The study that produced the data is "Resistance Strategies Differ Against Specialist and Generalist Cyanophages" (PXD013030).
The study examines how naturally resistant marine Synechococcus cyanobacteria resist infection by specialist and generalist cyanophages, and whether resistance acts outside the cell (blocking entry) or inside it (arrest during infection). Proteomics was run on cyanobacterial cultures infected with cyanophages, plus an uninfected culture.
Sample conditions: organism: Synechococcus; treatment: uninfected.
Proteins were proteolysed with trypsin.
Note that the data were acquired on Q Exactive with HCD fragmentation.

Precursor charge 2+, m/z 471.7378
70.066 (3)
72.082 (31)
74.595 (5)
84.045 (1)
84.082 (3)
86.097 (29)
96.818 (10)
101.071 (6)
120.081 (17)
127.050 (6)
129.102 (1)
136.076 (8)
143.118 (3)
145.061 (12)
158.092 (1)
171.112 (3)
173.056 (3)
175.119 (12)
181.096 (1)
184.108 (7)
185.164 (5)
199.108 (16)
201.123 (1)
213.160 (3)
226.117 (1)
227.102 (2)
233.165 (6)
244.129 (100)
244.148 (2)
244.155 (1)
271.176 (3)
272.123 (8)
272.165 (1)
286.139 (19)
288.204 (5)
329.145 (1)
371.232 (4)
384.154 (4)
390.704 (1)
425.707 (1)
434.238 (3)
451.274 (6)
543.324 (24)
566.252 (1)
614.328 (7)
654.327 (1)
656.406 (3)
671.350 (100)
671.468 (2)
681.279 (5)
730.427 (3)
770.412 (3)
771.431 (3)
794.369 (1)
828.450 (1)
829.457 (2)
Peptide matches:
1. (cam)-DVGYYLR	80%
2. D(cam)VGYYLR	10%
Fragment matches for the first candidate:
V immonium: 72.082
L/I immonium: 86.097
Y immonium: 136.076
a1: 145.061
y1-NH3: 158.092
b1: 173.056
y1: 175.119
a2: 244.129
y2-NH3: 271.176
b2: 272.123
y2: 288.204
b3: 329.145
GYY internal: 384.154
y3-NH3: 434.238
y4: 614.328
y5-NH3: 654.327
y5: 671.350
y6: 770.412